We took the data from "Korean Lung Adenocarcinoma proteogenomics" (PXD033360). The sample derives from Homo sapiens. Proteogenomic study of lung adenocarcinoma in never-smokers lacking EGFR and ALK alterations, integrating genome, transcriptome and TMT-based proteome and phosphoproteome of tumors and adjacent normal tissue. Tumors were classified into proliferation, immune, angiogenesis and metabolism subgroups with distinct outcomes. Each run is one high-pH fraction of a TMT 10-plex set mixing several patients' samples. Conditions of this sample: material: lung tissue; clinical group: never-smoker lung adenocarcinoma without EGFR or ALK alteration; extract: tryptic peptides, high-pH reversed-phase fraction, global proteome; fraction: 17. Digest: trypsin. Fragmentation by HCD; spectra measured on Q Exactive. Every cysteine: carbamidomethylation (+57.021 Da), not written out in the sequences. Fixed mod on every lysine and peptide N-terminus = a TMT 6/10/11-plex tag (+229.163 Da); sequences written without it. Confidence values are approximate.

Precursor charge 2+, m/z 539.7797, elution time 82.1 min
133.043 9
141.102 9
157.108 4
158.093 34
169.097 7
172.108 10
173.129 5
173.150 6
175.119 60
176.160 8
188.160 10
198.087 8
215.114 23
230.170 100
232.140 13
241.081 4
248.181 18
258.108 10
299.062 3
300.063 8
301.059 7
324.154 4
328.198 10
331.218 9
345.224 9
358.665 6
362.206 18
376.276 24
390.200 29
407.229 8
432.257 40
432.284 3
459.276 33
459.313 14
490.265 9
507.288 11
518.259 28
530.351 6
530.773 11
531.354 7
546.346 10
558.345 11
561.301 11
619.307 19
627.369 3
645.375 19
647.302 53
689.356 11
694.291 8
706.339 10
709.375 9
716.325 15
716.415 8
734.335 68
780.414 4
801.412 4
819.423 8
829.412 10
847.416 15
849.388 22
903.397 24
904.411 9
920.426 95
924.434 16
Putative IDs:
1. CQESLGR, probability 0.99
Modified residues: only the fixed ones
Formula: C40[13C]4H76N13[15N]O15S
Matched intensity: 57%
Backbone bonds with an ion: 6 of 6
Precursor neutral mass: 1077.545 Da
Labelled peaks: 230.170 tag ion, 734.335 b4, 175.119 y1, 647.302 b3, 432.257 y4, 158.093 y1-NH3, 390.200 b1, 518.259 b2, 215.114 y2-NH3, 619.307 a3, 362.206 a1, 847.416 b5, 716.325 b4-H2O, 232.140 y2, 530.773 prec-H2O 2+, 561.301 y5, 689.356 y6, 258.108 internal-QE, 706.339 a4, 829.412 b5-H2O, 328.198 y3-NH3, 345.224 y3, 133.043 imm C(cam), 490.265 a2, 819.423 a5, 157.108 y1-H2O